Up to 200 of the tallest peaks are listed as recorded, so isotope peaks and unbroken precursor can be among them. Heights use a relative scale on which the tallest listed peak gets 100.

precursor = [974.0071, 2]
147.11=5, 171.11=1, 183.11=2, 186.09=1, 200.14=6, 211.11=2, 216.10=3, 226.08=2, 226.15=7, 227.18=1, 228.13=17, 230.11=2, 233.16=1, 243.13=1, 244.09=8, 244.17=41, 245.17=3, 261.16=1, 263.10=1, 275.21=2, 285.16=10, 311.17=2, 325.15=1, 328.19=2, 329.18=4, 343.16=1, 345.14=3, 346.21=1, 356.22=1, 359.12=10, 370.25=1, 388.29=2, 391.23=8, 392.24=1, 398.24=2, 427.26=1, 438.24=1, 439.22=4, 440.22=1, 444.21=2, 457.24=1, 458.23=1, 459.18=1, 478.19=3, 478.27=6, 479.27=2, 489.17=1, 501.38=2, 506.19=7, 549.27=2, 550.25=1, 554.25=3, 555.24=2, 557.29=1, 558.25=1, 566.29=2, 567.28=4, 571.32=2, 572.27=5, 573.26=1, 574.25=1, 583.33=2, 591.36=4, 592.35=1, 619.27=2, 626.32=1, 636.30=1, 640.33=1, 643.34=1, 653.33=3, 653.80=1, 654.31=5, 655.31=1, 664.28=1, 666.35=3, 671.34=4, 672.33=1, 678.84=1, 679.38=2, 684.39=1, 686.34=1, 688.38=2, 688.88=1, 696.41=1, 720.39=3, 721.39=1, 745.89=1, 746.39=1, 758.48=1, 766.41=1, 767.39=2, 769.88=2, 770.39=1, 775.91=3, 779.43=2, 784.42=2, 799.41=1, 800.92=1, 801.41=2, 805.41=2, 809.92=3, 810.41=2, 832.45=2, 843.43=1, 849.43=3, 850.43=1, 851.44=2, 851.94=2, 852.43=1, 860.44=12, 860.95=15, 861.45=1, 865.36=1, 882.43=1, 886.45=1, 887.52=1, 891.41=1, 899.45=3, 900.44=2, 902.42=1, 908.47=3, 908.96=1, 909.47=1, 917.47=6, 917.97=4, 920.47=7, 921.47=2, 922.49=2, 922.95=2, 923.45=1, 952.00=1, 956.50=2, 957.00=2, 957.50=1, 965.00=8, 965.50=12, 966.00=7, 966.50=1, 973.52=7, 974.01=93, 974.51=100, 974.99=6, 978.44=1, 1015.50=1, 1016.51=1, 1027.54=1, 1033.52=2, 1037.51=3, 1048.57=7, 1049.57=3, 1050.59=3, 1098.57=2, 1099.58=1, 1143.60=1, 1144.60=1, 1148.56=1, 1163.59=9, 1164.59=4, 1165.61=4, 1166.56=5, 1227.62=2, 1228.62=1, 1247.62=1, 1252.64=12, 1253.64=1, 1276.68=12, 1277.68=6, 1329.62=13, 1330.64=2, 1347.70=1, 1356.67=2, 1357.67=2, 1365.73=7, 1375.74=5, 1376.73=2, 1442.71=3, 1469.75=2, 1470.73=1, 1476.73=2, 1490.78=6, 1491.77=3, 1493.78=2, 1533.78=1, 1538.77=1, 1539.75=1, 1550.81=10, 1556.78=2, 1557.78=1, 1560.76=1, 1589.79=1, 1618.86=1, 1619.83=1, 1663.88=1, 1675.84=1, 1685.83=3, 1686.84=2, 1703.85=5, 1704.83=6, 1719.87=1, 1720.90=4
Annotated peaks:
* 147.11 = y1
* 244.17 = y2
* 391.23 = y3
* 478.27 = y4
* 720.39 = y6
* 849.43 = y7
* 920.47 = y8
* 1048.57 = y9
* 1163.59 = y10
* 1276.68 = y11
* 1375.74 = y12
* 688.38 = y12²⁺
* 1490.78 = y13
* 745.89 = y13²⁺
* 809.92 = y14²⁺
* 1719.87 = y15
* 860.44 = y15²⁺
* 917.47 = y16²⁺
* 228.13 = b2
* 329.18 = b3
* 457.24 = b4
* 572.27 = b5
* 671.34 = b6
* 784.42 = b7
* 899.45 = b8
* 1027.54 = b9
* 1098.57 = b10
* 1227.62 = b11
* 1356.67 = b12
* 678.84 = b12²⁺
* 1469.75 = b13
* 1556.78 = b14
* 1703.85 = b15
* 226.15 = y2-H2O
* 679.38 = y12-H2O²⁺
* 800.92 = y14-H2O²⁺
* 801.41 = y14-NH3²⁺
* 851.44 = y15-H2O²⁺
* 908.47 = y16-H2O²⁺
* 211.11 = b2-NH3
* 311.17 = b3-H2O
* 440.22 = b4-NH3
* 554.25 = b5-H2O
* 555.24 = b5-NH3
* 653.33 = b6-H2O
* 654.31 = b6-NH3
* 766.41 = b7-H2O
* 767.39 = b7-NH3
* 882.43 = b8-NH3
* 1538.77 = b14-H2O
* 1539.75 = b14-NH3
* 769.88 = b14-H2O²⁺
* 1685.83 = b15-H2O
* 843.43 = b15-H2O²⁺
* 200.14 = a2
* 643.34 = a6
* 965.00 = p-H2O²⁺
* 965.50 = p-NH3²⁺
* 974.01 = p²⁺
* 216.10 = internal NT
* 230.11 = internal TQ
* 243.13 = internal EL
* 244.09 = internal QD
* 343.16 = internal QDV
* 345.14 = internal TQD
* 444.21 = internal TQDV
* 459.18 = internal NTQD
* 245.17 = y2 13C
* 392.24 = y3 13C
* 479.27 = y4 13C
* 573.26 = b5 13C
* 655.31 = b6-NH3 13C
* 746.39 = y13²⁺ 13C
* 770.39 = b14-H2O²⁺ 13C
* 810.41 = y14²⁺ 13C
* 850.43 = y7 13C
* 851.94 = y15-H2O²⁺ 13C
* 860.95 = y15²⁺ 13C
* 861.45 = y15²⁺ 13C2
* 908.96 = y16-H2O²⁺ 13C
* 921.47 = y8 13C
* 966.00 = p-NH3²⁺ 13C
* 966.50 = p-NH3²⁺ 13C2
* 974.51 = p²⁺ 13C
* 1049.57 = y9 13C
* 1099.58 = b10 13C
* 1164.59 = y10 13C
* 1228.62 = b11 13C
* 1277.68 = y11 13C
* 1357.67 = b12 13C
* 1491.77 = y13 13C
* 1557.78 = b14 13C
* 1686.84 = b15-H2O 13C
Top hit: LNTQDVLDKAEELSFPK
Confidence: 99%
Elemental formula: C86H139N21O30 | Calculated mass: 1945.9997 Da | Matched intensity: 69% | Bond coverage: 16 of 16 | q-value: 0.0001 | Source protein: Pyruvate carboxylase (PSYICH_LOCUS11609, A0A9P0CYZ9) | Organism: Psylliodes chrysocephalus | Measured neutral mass: 1946.000 Da | Order not shown by the fragments: none

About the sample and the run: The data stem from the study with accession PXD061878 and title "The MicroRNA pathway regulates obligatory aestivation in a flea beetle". Species: Psylliodes chrysocephalus. Cleaved with trypsin. Instrument: Q Exactive, HCD.